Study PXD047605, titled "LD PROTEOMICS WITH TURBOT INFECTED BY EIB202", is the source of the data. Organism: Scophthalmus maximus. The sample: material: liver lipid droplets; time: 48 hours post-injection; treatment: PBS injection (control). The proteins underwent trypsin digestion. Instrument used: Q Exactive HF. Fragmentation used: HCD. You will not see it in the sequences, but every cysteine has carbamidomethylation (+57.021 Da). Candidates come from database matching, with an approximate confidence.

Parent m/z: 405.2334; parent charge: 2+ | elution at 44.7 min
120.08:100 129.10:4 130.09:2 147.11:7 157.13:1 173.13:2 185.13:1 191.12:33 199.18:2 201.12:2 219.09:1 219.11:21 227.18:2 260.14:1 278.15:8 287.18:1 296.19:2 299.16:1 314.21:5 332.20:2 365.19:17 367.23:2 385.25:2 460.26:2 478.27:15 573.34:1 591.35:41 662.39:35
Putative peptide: FALLSMK
Probability correct: 99%
PTMs: none
Molecular formula: C38H64N8O9S
Precursor error: +0.7 ppm
Bond coverage: 6 of 6
Fragment matches: 120.08: immonium F, 129.10: y1-H2O, 130.09: y1-NH3, 147.11: y1, 157.13: internal AL-CO, 173.13: internal LS-CO, 185.13: internal AL, 191.12: a2, 199.18: internal LL-CO, 201.12: internal LS, 219.11: b2, 227.18: internal LL, 260.14: y2-H2O, 278.15: y2, 287.18: y5-H2O++, 296.19: internal LLS-H2O, 314.21: internal LLS, 332.20: b3, 365.19: y3, 385.25: internal ALLS, 460.26: y4-H2O, 478.27: y4, 573.34: y5-H2O, 591.35: y5, 662.39: y6